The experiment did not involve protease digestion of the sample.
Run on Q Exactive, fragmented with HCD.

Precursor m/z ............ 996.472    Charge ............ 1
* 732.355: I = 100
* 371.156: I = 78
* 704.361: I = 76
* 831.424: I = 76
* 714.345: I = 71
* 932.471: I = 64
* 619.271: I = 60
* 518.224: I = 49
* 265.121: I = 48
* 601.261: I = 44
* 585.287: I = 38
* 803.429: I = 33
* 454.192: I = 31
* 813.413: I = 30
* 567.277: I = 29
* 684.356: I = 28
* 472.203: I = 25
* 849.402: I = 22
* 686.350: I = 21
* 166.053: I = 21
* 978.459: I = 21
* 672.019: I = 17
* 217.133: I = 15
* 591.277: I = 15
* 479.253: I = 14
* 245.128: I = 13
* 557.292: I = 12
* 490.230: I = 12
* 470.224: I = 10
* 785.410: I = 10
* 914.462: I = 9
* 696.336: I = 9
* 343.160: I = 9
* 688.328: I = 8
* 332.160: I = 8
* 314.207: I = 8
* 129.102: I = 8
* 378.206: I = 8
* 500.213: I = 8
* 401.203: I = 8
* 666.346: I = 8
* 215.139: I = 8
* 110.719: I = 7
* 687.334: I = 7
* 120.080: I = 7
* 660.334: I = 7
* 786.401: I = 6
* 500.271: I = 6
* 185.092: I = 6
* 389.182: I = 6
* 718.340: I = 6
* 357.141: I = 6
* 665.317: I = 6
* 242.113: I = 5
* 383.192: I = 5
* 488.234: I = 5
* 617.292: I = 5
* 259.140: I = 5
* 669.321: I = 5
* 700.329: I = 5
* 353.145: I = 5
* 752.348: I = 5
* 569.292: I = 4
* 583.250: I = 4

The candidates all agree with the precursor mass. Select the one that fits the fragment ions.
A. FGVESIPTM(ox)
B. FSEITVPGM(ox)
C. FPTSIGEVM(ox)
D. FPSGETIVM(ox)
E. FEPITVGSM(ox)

D. Matching the b and y ions to the spectrum gives 3 for A, 3 for B, 7 for C, 14 for D and 3 for E.

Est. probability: 99%
Peak identities:
imm. F: 120.080
y1: 166.053
PS internal: 185.092
TI internal: 215.139
a2: 217.133
PSG internal: 242.113
b2: 245.128
y2: 265.121
y3-CH4SO: 314.207
b3: 332.160
PSGE internal: 371.156
y3: 378.206
b4: 389.182
GETI internal: 401.203
PSGET internal: 472.203
y4: 479.253
a5: 490.230
b5-H2O: 500.213
b5: 518.224
PSGETI internal: 585.287
a6: 591.277
b6-H2O: 601.261
b6: 619.271
y6: 665.317
a7: 704.361
b7-H2O: 714.345
b7: 732.355
y7: 752.348
a8: 803.429
b8-H2O: 813.413
b8: 831.424
y8: 849.402
precursor-CH4SO: 932.471
precursor-H2O: 978.459